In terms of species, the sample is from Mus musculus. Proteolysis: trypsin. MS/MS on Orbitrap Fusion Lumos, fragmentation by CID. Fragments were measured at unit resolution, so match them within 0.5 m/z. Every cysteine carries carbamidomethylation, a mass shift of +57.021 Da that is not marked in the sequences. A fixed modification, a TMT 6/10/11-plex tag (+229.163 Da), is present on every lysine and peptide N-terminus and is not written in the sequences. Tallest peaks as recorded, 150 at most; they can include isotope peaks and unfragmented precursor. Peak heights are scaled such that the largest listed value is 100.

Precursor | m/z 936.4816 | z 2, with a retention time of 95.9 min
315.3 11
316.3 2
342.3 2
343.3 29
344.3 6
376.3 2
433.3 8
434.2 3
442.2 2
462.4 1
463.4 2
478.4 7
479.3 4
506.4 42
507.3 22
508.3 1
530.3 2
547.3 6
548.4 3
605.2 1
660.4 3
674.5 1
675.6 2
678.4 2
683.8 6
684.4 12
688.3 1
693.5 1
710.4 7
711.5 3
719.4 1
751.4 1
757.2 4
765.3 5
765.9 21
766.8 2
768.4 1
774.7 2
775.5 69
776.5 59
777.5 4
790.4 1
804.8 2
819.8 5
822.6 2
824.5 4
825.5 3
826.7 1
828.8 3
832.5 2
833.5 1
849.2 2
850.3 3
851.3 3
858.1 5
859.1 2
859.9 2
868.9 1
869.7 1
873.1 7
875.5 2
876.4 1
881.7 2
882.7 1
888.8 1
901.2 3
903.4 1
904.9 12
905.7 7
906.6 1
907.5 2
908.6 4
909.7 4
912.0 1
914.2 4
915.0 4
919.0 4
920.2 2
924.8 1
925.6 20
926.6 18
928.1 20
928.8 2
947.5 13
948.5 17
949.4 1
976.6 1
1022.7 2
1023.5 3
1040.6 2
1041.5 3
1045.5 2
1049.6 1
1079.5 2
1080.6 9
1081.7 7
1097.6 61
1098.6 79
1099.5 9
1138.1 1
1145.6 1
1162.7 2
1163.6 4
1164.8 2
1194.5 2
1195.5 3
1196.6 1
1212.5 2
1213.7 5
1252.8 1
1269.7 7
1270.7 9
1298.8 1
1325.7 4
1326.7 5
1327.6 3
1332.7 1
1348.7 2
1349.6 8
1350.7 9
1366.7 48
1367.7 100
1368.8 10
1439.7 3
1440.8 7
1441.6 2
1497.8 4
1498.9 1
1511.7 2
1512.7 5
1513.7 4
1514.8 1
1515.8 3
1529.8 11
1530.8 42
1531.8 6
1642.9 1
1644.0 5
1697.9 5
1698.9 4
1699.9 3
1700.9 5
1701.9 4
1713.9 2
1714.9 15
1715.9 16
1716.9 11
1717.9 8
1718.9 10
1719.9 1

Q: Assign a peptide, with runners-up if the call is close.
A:
1. IYPGDGDTNYNGK [almost certain]

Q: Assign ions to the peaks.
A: b5 at 775.5, y8 at 1097.6, y11 at 1366.7, b2 at 506.4, b1 at 343.3, y6 at 925.6, b7 at 947.5, a1 at 315.3, y12 at 1529.8, y8-NH3 at 1080.6, y2 at 433.3, y11-NH3 at 1349.6, y10 at 1269.7, y8-NH3+i at 1081.7, y4 at 710.4, a2 at 478.4, y3 at 547.3, y12-NH3 at 1512.7, y12-NH3+i at 1513.7, y6-NH3 at 908.6, b10 at 1325.7, y5 at 824.5, y4+i at 711.5, b11 at 1439.7, y2+i at 434.2, b4 at 660.4, y7-NH3 at 1023.5, y1 at 376.3, y6-H2O at 907.5, y9 at 1212.5, y11-H2O at 1348.7, y3-NH3 at 530.3, y8-H2O at 1079.5

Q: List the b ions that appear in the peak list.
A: b1, b2, b4, b5, b7, b10 and b11.